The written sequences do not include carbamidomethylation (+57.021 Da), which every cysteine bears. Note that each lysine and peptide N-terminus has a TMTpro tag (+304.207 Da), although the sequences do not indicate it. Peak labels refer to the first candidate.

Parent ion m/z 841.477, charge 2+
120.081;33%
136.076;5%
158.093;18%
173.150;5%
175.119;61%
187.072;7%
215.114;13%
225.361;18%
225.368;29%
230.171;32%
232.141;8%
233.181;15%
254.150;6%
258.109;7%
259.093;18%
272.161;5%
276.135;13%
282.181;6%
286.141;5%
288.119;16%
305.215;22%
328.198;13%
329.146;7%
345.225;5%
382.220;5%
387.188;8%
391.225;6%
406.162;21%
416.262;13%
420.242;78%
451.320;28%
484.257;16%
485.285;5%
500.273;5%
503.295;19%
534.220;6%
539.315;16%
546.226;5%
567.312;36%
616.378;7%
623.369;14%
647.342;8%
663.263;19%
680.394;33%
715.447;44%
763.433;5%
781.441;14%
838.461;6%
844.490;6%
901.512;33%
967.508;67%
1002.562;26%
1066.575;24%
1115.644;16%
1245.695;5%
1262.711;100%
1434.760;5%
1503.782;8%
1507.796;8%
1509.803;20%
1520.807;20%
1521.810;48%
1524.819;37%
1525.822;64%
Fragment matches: 175.12 y1 +R; 232.14 y2 +G; 345.23 y3 +L; 416.26 y4 +A; 503.30 y5 +S; 616.38 y6 +I; 715.45 y7 +V; 844.49 y8 +E; 901.51 y9 +G; 1002.56 y10 +T; 1115.64 y11 +I; 1262.71 y12 +F; 420.24 b1 +D; 567.31 b2 +F; 680.39 b3 +I; 781.44 b4 +T; 838.46 b5 +G; 967.51 b6 +E; 1066.58 b7 +V; 158.09 y1-17; 215.11 y2-17; 328.20 y3-17; 485.29 y5-18; 1245.70 y12-17; 763.43 b4-18; 539.32 a2; 187.07 int(GE); 254.15 int(ITG-18); 272.16 int(ITG); 286.14 int(GEV); 288.12 int(TGE); 387.19 int(TGEV); 120.08 Imm-F; 305.22 whole tag
Top hit: DFITGEVISALGR (0.99)
Elemental formula: C69[13C]7H125N17[15N]2O23
Theoretical neutral mass: 1680.9371 Da
Share of listed intensity explained: 61%
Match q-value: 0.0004
Protein: Actin binding LIM protein family, member 3 (Ablim3, A0ABK0M3S5)
Organism: Rattus norvegicus
Residues whose order the peaks leave open: none

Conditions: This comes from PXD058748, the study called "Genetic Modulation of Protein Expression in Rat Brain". Organism(s): Rattus norvegicus. The sample: material: whole brain. Digestion enzyme: trypsin. Acquisition details: instrument Orbitrap Fusion, fragmentation HCD.